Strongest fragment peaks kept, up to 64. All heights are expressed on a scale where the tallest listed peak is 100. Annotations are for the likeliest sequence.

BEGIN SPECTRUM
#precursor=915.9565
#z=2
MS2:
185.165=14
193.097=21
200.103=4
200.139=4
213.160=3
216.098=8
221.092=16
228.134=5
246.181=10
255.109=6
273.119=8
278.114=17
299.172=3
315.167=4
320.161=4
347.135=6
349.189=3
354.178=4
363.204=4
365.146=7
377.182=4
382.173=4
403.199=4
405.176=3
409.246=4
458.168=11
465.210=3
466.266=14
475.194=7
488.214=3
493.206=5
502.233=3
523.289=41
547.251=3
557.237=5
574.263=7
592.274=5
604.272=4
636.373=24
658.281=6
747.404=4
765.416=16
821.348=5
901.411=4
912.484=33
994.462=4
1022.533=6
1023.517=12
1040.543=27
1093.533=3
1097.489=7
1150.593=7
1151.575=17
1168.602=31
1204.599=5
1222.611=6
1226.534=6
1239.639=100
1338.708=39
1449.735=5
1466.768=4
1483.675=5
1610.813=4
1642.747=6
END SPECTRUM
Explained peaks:
* 246.18 = y2
* 409.25 = y3
* 466.27 = y4
* 523.29 = y5
* 636.37 = y6
* 765.42 = y7
* 912.48 = y8
* 1040.54 = y9
* 1168.60 = y10
* 1239.64 = y11
* 1338.71 = y12
* 1466.77 = y13
* 1610.81 = y15
* 221.09 = b2
* 278.11 = b3
* 365.15 = b4
* 493.21 = b5
* 592.27 = b6
* 747.40 = y7-H2O
* 1022.53 = y9-H2O
* 1023.52 = y9-NH3
* 1150.59 = y10-H2O
* 1151.58 = y10-NH3
* 1222.61 = y11-NH3
* 1449.74 = y13-NH3
* 347.14 = b4-H2O
* 475.19 = b5-H2O
* 574.26 = b6-H2O
* 901.41 = b9-H2O
* 193.10 = a2
* 465.21 = a5
* 200.10 = AQ internal
* 200.14 = QV-CO internal
* 216.10 = SQ internal
* 228.13 = QV internal
* 255.11 = GSQ-H2O internal
* 273.12 = GSQ internal
* 299.17 = QVA internal
* 315.17 = SQV internal
* 320.16 = GYV internal
* 377.18 = GGYV internal
* 405.18 = QFE internal
Candidate: GYGSQVAQQFEIGGYVK, firm, 99%
PTMs: none
Calculated mass: 1829.8948 Da
Matched intensity: 83%
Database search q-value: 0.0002
Species: Saccharomyces cerevisiae
Neutral mass: 1829.898 Da

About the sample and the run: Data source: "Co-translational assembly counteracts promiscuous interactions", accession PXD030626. The sample derives from Saccharomyces cerevisiae. Conditions of this sample: material: affinity pull-down eluate. Peptides were generated by digestion with trypsin. Measurements were performed with Orbitrap Fusion Lumos as the instrument. These are deconvoluted peaks, so an ion of higher charge, the precursor included, can appear at its 1+ m/z.